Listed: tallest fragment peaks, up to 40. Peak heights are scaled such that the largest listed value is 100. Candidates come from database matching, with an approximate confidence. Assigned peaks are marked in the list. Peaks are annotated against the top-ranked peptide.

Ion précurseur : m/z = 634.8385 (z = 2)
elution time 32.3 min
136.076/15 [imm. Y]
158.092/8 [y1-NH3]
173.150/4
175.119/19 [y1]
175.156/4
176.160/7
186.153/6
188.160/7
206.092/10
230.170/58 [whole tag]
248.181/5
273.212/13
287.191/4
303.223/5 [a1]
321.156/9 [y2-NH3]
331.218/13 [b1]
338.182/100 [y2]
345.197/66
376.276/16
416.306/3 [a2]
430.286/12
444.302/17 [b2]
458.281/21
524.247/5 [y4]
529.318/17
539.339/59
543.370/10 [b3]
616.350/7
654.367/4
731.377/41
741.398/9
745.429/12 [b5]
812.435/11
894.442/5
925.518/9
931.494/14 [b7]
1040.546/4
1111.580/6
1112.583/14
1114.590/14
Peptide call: [+229.1629]-TLVSDADYR
Match confidence: 99%
Runners-up: none in contention
Mods: a TMT 6/10/11-plex tag on the N-terminus
Formula: C52[13C]4H90N13[15N]O19
Calculated monoisotopic mass: 1267.6611 Da
Error: +1.0 ppm
Explained intensity: 44%
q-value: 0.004
Source protein: Nebulin (Neb, A0A571BF58)
Species: Mus musculus
Cleavage: one end was not made by the enzyme
Order not fixed by the main ion series: S4-D5, A6-D7

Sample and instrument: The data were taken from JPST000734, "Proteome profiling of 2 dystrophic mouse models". The sample under study is from Mus musculus. Sample conditions: strain: C57BL/6 background; material: tibialis anterior muscle; health: mixed: healthy and Duchenne muscular dystrophy models; time: 80 weeks of age; multiplexed genotypes: wild type, mdx, mdx52 (3 mice each); fraction: IEF fraction 26. The peptides come from proteins digested with trypsin. Which instrument and fragmentation? Q Exactive and HCD.